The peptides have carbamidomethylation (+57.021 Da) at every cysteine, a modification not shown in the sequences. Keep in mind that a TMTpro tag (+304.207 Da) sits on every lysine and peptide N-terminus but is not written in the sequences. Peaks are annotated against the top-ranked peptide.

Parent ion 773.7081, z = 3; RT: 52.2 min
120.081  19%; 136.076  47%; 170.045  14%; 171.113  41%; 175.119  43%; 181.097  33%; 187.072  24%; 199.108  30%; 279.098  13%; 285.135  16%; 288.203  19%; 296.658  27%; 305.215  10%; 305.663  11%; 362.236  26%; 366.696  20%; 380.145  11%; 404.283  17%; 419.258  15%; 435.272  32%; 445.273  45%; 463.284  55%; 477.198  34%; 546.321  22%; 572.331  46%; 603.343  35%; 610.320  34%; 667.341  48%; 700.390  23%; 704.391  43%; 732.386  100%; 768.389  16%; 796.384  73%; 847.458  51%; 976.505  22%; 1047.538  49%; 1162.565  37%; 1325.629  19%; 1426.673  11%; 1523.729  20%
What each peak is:
  175.119 y1 +R
  288.203 y2 +L
  435.272 y3 +F
  572.331 y4 +H
  700.390 y5 +Q
  847.458 y6 +F
  976.505 y7 +E
  1047.538 y8 +A
  1162.565 y9 +D
  1325.629 y10 +Y
  1426.673 y11 +T
  1523.729 y12 +P
  362.236 b1 +G
  463.284 b2 +T
  610.320 b3 +M(ox)
  667.341 b4 +G
  796.384 b5 +E
  445.273 b2-H2O
  546.321 b3-CH4SO
  603.343 b4-CH4SO
  732.386 b5-CH4SO
  768.389 a5
  171.113 PT-CO internal
  181.097 PT-H2O internal
  187.072 GE internal
  199.108 PT internal
  279.098 YD internal
  285.135 HF internal
  380.145 TYD internal
  477.198 PTYD internal
  120.081 Imm-F
  136.076 Imm-Y
  305.215 cleaved tag
Suggested sequence: GTM(ox)GEPTYDAEFQHFLR
Reliability: almost certain
Not ruled out: none
Theoretical neutral mass: 2318.0962 Da
Intensity explained: 88%
Bond coverage: 16 of 16
Measured neutral mass: 2318.102 Da

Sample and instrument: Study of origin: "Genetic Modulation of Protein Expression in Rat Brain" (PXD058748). Biological source: Rattus norvegicus. The sample: material: whole brain. The proteins had been digested by trypsin. Run on Orbitrap Fusion, fragmented with HCD.